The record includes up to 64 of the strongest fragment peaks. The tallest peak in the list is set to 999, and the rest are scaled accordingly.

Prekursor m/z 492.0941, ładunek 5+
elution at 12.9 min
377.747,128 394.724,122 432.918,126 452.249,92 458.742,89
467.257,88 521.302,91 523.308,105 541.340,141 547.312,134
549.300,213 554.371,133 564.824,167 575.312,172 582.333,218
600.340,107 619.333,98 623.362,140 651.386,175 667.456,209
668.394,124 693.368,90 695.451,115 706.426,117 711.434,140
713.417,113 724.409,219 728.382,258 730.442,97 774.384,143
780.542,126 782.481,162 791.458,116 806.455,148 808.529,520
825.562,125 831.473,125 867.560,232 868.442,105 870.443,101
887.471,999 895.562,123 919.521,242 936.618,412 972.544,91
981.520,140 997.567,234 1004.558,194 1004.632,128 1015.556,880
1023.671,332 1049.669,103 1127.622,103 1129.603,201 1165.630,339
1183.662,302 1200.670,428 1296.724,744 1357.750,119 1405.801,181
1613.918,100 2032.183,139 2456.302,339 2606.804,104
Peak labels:
m/z 467.257: y4
m/z 623.362: y5 +R
m/z 724.409: y6 +T
m/z 887.471: y7 +Y
m/z 1015.556: y8 +K
m/z 564.824: y9++ +I
m/z 600.340: y10++ +A
m/z 1296.724: y11 +P
m/z 432.918: y11+++
m/z 693.368: b6
m/z 806.455: b7 +L
m/z 919.521: b8 +I
m/z 870.443: y7-NH3
m/z 997.567: y8-H2O
m/z 394.724: b7-H2O++
m/z 695.451: int(PSRKLI)
Top candidate: HSPSRKLILKPAIKYTRPTHL - 99%
Monoisotopic mass: 2455.4540 Da; Precursor error: -8.1 ppm; Explained intensity: 35%; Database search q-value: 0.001; Source protein: Microtubule-associated protein 2 (Map2, P15146); Location: 1486-1506; Neutral mass: 2455.434 Da

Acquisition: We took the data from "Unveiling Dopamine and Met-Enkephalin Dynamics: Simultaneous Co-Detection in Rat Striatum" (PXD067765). Sampled organism(s): Rattus norvegicus. Sample details: material: striatal slice releasate; extract: C18 microbead capture. The spectra come from peptides that were not subjected to protease digestion. Instrument = timsTOF Pro 2.